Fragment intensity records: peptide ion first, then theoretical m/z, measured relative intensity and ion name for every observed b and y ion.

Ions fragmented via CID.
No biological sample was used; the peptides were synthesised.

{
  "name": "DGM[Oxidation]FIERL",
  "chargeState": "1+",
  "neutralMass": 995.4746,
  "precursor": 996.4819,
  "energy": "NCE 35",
  "peak_list": [[288.203,2,"y_2"],[530.330,1,"y_4"],[677.398,2,"y_5"],[865.387,12,"b_7"],[881.455,100,"y_7"]]
}

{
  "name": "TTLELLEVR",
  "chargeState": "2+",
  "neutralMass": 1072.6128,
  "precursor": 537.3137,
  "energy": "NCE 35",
  "peak_list": [[175.119,31,"y_1"],[203.103,25,"b_2"],[274.187,29,"y_2"],[315.203,5,"y_5^2"],[316.187,7,"b_3"],[403.230,78,"y_3"],[436.266,52,"y_7^2"],[445.229,35,"b_4"],[486.790,10,"y_8^2"],[516.314,96,"y_4"],[558.313,23,"b_5"],[629.398,65,"y_5"],[671.397,33,"b_6"],[758.441,69,"y_6"],[800.440,16,"b_7"],[871.525,100,"y_7"],[899.508,18,"b_8"]]
}

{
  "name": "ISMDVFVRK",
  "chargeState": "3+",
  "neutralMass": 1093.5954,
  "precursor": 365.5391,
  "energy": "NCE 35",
  "peak_list": [[201.123,4,"b_2"],[324.713,8,"y_5^2"],[382.227,1,"y_6^2"],[402.282,1,"y_3"],[447.191,2,"b_4"],[447.747,35,"y_7^2"],[491.263,100,"y_8^2"]]
}

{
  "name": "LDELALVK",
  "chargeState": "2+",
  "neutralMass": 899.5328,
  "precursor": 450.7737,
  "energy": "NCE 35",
  "peak_list": [[147.113,5,"y_1"],[229.118,49,"b_2"],[246.181,7,"y_2"],[358.161,14,"b_3"],[359.265,13,"y_3"],[430.302,30,"y_4"],[471.245,6,"b_4"],[542.282,4,"b_5"],[543.386,28,"y_5"],[655.366,6,"b_6"],[672.429,100,"y_6"],[754.435,7,"b_7"],[787.456,40,"y_7"]]
}

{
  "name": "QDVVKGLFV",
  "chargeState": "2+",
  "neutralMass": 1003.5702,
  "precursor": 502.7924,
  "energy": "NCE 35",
  "peak_list": [[244.093,20,"b_2"],[265.155,50,"y_2"],[343.161,30,"b_3"],[381.250,10,"y_7^2"],[435.260,40,"y_4"],[438.763,10,"y_8^2"],[442.230,10,"b_4"],[444.253,100,"b_8^2"],[563.355,50,"y_5"],[662.424,40,"y_6"],[740.430,20,"b_7"],[761.492,30,"y_7"],[887.499,10,"b_8"]]
}

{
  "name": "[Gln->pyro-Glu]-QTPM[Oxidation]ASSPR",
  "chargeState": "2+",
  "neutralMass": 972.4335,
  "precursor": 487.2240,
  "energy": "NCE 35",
  "peak_list": [[175.119,5,"y_1"],[213.087,1,"b_2"],[259.140,3,"y_5^2"],[272.172,21,"y_2"],[310.140,1,"b_3"],[359.204,58,"y_3"],[381.184,100,"y_7^2"],[431.708,3,"y_8^2"],[446.236,29,"y_4"],[457.175,14,"b_4"],[517.273,15,"y_5"],[528.212,16,"b_5"],[615.244,34,"b_6"],[664.308,2,"y_6"],[702.276,5,"b_7"],[799.329,2,"b_8"]]
}